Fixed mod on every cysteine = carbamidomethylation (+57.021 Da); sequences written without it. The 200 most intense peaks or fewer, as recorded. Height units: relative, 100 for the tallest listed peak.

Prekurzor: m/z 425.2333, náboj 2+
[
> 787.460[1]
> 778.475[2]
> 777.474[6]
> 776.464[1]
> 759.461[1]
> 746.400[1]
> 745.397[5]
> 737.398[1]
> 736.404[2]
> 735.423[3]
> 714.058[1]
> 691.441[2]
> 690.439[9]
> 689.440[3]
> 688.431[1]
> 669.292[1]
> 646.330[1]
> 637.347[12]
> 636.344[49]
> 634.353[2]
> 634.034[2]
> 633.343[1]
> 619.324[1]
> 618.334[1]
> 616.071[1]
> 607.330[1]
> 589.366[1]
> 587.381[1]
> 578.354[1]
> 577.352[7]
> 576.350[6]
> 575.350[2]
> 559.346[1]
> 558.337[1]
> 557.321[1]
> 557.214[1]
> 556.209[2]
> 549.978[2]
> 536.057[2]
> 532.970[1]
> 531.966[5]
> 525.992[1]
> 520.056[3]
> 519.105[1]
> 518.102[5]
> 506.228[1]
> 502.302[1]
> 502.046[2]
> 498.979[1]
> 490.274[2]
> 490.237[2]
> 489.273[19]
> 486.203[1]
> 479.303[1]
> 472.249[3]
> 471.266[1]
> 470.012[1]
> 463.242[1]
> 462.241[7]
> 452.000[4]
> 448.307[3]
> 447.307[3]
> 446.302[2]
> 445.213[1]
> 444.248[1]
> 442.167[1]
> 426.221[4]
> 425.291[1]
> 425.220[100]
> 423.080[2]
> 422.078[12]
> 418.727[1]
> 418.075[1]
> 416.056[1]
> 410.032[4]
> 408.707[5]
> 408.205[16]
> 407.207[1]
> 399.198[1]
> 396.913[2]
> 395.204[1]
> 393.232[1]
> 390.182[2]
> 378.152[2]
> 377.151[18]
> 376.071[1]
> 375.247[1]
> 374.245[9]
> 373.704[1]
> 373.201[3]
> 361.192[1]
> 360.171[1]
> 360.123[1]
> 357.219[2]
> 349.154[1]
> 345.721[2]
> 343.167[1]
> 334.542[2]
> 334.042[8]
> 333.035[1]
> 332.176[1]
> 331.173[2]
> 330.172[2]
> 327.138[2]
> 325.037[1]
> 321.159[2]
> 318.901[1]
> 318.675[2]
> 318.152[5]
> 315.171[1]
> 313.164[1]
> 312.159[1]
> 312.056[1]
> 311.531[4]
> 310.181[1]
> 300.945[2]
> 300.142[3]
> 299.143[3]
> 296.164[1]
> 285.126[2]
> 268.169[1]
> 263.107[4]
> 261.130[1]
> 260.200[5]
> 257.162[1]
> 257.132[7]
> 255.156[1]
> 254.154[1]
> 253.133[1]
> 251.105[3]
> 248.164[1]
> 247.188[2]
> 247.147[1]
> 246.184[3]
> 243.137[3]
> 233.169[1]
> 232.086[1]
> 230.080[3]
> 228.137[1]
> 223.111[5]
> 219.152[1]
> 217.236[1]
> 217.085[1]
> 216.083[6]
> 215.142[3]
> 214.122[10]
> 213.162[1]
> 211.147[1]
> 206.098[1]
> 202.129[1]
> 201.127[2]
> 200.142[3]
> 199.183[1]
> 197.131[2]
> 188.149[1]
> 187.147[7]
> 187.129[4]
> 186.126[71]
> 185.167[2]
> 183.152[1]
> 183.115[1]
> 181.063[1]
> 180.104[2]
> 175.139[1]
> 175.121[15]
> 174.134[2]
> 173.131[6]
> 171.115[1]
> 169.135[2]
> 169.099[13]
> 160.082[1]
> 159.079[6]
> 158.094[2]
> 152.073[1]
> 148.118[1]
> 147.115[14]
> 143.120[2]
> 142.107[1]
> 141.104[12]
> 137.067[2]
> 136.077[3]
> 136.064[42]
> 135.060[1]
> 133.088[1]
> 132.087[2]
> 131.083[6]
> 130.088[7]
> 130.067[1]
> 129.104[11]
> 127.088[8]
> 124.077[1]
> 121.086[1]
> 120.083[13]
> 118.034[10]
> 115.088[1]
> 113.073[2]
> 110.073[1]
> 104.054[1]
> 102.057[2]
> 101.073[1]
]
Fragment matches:
| m/z | ion |
|---|---|
| 186.126 | a2 |
| 636.344 | y5 |
| 489.273 | y4 |
| 377.151 | internal-FDN |
| 147.115 | y1 |
| 120.083 | immonium F |
| 637.347 | y5 iso1 |
| 129.104 | y1-H2O |
| 214.122 | b2 |
| 374.245 | y3 |
| 130.088 | y1-NH3 |
| 260.200 | y2 |
| 187.129 | a2 iso1 |
| 472.249 | y4-NH3 |
| 357.219 | y3-NH3 |
| 378.152 | internal-FDN iso1 |
| 318.675 | y5++ |
| 490.237 | internal-FDNI |
| 490.274 | y4 iso1 |
| 148.118 | y1 iso1 |
| 618.334 | y5-H2O |
| 343.167 | internal-DNI |
| 121.086 | immonium F iso1 |
| 375.247 | y3 iso1 |
| 471.266 | y4-H2O |
| 361.192 | b3 |
Best match: NVFDNIK, 98%
Mass error: +15.1 ppm
Bonds covered: 5 of 6
Precursor neutral mass: 848.452 Da
Residues the ladder does not order: N1-V2

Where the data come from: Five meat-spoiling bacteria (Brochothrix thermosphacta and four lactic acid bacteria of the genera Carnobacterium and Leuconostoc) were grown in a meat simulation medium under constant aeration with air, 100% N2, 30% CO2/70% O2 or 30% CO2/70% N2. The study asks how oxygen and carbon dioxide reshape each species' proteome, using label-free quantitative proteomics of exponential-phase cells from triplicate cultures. The sample: material: bacterial cells; medium: meat simulation medium; time: exponential growth phase. Digested with trypsin. Run on Q Exactive HF-X, fragmented with HCD.